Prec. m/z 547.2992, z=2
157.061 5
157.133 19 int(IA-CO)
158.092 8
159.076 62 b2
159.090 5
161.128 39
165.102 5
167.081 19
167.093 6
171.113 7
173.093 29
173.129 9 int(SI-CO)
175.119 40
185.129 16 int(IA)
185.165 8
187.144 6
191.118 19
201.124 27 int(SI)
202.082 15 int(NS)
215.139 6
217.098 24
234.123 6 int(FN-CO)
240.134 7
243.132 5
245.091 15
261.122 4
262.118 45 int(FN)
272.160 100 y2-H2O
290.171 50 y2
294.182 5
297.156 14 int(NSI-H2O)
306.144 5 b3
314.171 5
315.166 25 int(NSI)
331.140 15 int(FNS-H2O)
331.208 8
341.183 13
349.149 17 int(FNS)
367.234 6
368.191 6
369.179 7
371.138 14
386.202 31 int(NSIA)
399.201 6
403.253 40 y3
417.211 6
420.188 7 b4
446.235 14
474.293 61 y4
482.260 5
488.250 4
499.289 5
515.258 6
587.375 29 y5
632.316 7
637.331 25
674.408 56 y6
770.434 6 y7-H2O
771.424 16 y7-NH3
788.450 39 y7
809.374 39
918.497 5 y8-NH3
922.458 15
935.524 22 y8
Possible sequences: {"SAFNSIAIE[Methyl]K": 0.70, "SAFNSIAIEK[Methyl]": 0.20}
The peaks do not settle the modification site.
Organism: Mus musculus

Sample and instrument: The analysed material came from Mus musculus. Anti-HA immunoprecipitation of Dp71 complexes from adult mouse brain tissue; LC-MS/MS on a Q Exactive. Peptides were generated by digestion with trypsin. The instrument was Q Exactive, and the fragmentation method was HCD.